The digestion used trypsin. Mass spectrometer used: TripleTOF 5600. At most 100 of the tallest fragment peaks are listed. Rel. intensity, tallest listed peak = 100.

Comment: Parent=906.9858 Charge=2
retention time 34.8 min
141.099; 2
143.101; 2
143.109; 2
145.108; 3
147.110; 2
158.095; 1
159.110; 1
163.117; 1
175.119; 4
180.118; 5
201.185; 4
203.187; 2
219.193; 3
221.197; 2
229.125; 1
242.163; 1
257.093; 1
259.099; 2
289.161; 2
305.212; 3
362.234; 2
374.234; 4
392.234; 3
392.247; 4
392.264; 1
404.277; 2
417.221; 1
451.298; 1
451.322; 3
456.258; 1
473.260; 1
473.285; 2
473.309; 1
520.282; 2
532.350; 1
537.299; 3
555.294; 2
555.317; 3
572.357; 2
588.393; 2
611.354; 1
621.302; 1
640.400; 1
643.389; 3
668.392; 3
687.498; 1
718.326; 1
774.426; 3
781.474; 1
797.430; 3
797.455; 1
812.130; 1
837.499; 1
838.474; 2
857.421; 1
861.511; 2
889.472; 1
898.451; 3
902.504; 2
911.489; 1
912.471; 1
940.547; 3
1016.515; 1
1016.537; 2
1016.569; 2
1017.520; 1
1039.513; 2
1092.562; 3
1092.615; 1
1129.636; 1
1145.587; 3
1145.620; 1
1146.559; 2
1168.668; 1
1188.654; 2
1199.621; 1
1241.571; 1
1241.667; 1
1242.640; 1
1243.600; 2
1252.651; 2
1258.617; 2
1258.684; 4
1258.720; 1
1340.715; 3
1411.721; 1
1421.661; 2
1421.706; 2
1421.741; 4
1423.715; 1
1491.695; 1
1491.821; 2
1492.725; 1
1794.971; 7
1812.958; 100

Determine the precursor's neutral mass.
That works out to 1811.957 Da: (m/z − 1.00728) × 2.

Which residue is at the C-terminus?
Arginine (R).

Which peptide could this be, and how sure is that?
(+304.21)-SYLENQMAVALGGR 99%

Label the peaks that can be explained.
mz,ion
158.10,y1-NH3
175.12,y1
289.16,y3
305.21,intact tag
392.25,b1
456.26,y5-NH3
473.29,y5
537.30,b2-H2O
555.32,b2
572.36,y6
640.40,a3
643.39,y7
668.39,b3
774.43,y8
797.43,b4
902.50,y9
911.49,b5
1016.54,y10
1145.59,y11
1411.72,b10
1421.71,y13
1812.96,prec

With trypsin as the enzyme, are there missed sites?
None.

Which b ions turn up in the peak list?
b1, b2, b3, b4, b5 and b10.